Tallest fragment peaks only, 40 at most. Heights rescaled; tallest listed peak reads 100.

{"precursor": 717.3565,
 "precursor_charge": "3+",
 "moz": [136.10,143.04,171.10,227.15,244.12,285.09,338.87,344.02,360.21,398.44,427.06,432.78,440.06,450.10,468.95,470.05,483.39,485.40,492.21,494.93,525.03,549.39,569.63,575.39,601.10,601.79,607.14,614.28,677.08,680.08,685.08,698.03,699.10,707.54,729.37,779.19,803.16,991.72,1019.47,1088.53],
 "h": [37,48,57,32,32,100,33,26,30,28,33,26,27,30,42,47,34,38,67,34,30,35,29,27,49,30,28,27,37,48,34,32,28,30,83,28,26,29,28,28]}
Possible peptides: {"GINLPTPTGLS[Phospho]PSDLDAFVR": "85%", "GINLPTPTGLSPS[Phospho]DLDAFVR": "5%"}
Elemental formula: C92H149N24O33P
Theoretical neutral mass: 2149.0457 Da
From protein: Coiled-coil and C2 domain-containing protein 1A (Cc2d1a, Q8K1A6)
Precursor neutral mass: 2149.048 Da
Order taken from the database: G1-I2, L4-P7, T8-S11, P12-L15, A17-R20
Labelled peaks, assuming the first: 143.04 = a2; 171.10 = b2; 285.09 = b3; 492.21 = y4; 601.79 = y11-H3PO4++; 607.14 = y5; 685.08 = precursor-H3PO4+++; 729.37 = y13++; 779.19 = y15-H3PO4++; 1019.47 = y9; 1088.53 = y10-H3PO4

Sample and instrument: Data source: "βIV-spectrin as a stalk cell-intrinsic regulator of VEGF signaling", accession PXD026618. The origin of the sample is Mus musculus. The sample: material: endothelial cells; extract: phosphopeptide enrichment, Fe-NTA. Instrument: Orbitrap Fusion Lumos. The fragment scans are low resolution (about ±0.5 m/z).